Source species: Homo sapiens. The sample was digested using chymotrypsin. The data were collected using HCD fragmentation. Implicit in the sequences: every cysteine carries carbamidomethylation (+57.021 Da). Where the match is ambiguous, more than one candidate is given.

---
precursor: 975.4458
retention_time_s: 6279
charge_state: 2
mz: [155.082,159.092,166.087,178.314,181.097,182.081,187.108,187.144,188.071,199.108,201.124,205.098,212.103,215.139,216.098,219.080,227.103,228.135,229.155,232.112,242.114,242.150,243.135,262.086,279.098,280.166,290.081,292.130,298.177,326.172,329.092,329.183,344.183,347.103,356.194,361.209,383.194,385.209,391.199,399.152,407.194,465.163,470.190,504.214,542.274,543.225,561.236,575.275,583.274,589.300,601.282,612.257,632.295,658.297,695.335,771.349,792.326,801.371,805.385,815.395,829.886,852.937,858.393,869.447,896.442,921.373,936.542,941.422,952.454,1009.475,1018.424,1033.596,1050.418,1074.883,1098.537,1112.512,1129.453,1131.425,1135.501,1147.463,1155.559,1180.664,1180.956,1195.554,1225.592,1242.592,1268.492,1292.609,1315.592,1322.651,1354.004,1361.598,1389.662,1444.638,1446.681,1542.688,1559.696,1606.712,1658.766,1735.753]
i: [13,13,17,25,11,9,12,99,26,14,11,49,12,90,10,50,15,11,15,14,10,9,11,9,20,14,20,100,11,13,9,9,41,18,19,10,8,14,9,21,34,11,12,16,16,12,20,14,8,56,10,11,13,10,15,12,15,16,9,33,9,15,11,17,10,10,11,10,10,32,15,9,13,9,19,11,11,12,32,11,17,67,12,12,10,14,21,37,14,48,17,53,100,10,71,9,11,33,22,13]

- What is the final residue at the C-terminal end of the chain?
  W, that is, tryptophan.

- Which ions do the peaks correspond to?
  {"y1 +W": 205.10, "y2 +S": 292.13, "y3 +V": 391.20, "y5 +PT": 589.30, "y7 +PE": 815.40, "y8 +H": 952.45, "y9 +G": 1009.48, "y10 +W": 1195.55, "y11 +P": 1292.61, "y12 +P": 1389.66, "y12^2": 695.34, "y13 +G": 1446.68, "y14 +C": 1606.71, "y15 +E": 1735.75, "b2 +TL": 215.14, "b3 +E": 344.18, "b4 +C": 504.21, "b5 +G": 561.24, "b8 +PPW": 941.42, "b10 +GH": 1135.50, "b12 +PE": 1361.60, "b14 +PT": 1559.70, "b15 +V": 1658.77, "b15^2": 829.89, "b3-H2O": 326.17, "b5-H2O": 543.23, "b14-H2O^2": 771.35, "a2": 187.14, "internal GP": 155.08, "internal PT-H2O": 181.10, "internal VS": 187.11, "internal PT": 199.11, "internal TV": 201.12, "internal PE": 227.10, "internal LE": 243.14, "internal EC-CO": 262.09, "internal PTV-H2O": 280.17, "internal EC": 290.08, "internal PTV": 298.18, "internal ECG-H2O": 329.09, "internal ECG": 347.10, "internal PTVS": 385.21, "internal PPWGH": 575.28, "imm W": 159.09}

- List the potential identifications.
  TLECGPPWGHPEPTVSW, probability 0.99